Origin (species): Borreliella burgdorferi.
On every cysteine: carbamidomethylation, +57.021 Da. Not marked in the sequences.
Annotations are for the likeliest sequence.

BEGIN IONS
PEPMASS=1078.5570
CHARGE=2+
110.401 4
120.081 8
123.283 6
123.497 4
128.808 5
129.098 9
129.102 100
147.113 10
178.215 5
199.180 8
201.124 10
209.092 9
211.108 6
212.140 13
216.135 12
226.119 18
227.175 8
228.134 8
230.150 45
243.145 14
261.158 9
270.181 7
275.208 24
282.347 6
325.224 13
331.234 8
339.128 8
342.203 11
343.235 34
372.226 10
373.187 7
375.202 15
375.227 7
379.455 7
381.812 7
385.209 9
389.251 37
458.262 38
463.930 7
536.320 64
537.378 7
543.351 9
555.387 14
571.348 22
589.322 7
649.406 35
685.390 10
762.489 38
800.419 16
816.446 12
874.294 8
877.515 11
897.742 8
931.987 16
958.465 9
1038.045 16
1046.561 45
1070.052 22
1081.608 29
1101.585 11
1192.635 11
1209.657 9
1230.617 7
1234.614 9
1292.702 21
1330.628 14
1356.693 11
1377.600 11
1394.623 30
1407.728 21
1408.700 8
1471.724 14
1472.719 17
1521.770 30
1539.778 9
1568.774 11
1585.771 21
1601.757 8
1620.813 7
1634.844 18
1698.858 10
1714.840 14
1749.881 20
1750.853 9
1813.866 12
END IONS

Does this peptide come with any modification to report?
Yes - oxidation on M8.

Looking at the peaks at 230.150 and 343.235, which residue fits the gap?
The distance between the peaks is 113.085, which fits the residue mass of leucine or isoleucine (L/I), 113.084.

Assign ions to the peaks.
120.08 [F immonium], 129.10 [y_1-H2O], 147.11 [y_1], 199.18 [IL-CO internal], 212.14 [b_2-H2O], 227.18 [IL internal], 228.13 [LN internal], 230.15 [b_2], 243.15 [NK internal], 261.16 [LF internal], 275.21 [y_2], 325.22 [b_3-H2O], 342.20 [IDL internal], 343.24 [b_3], 372.23 [y_3-NH3], 375.20 [LFN internal], 389.25 [y_3], 458.26 [b_4], 536.32 [y_4], 543.35 [a_5], 571.35 [b_5], 649.41 [y_5], 685.39 [b_6], 762.49 [y_6], 800.42 [b_7], 877.52 [y_7], 1046.56 [parent-CH4SO²⁺], 1070.05 [parent-NH3²⁺], 1081.61 [y_9], 1192.64 [y_10-NH3], 1209.66 [y_10], 1292.70 [y_11-CH4SO], 1330.63 [b_12-CH4SO], 1356.69 [y_11], 1377.60 [b_12-NH3], 1394.62 [b_12], 1407.73 [y_12-CH4SO], 1471.72 [y_12], 1472.72 [y_12+i], 1521.77 [y_13-CH4SO], 1585.77 [y_13], 1620.81 [b_14], 1634.84 [y_14-CH4SO], 1698.86 [y_14], 1749.88 [y_15-CH4SO], 1750.85 [b_15-NH3], 1813.87 [y_15]

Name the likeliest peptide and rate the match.
TKIDLNDM[+15.9949]QGFDILFNKK
Est. probability: 99%

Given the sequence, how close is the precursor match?
Computed m/z 1078.5564, giving +0.5 ppm error.

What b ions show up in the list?
b2, b3, b4, b5, b6, b7, b12 and b14.

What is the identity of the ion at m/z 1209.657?
Peak m/z 1209.657 -> y_10: the last 10 residues (QGFDILFNKK), charge 1+.

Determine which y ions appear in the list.
y1, y2, y3, y4, y5, y6, y7, y9, y10, y11, y12, y13, y14 and y15.